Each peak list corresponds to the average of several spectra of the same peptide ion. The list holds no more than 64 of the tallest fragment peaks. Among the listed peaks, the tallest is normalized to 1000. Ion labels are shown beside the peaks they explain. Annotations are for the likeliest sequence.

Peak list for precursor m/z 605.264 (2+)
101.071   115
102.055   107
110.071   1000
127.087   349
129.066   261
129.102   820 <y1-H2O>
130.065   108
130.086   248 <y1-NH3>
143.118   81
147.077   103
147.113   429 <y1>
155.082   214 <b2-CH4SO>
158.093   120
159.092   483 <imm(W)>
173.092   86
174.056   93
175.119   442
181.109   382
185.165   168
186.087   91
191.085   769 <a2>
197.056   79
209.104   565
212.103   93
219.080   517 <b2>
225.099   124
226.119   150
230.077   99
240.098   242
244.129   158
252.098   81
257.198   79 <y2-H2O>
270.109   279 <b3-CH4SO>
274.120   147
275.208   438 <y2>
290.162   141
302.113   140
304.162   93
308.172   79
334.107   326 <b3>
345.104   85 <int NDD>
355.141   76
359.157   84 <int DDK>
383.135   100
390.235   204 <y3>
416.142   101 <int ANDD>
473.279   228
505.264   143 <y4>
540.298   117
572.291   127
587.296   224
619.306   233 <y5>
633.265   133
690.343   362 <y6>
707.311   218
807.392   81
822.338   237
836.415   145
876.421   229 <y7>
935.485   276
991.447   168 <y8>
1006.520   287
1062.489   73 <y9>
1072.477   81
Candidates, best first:
- M(+15.99)ADWANDDKK: 99%
Chemical formula: C50H76N14O19S
Monoisotopic mass: 1208.5132 Da
Explained intensity: 44%
Cleavages seen: 9 of 9

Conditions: The sample originates from Escherichia coli. Fragmentation used: HCD.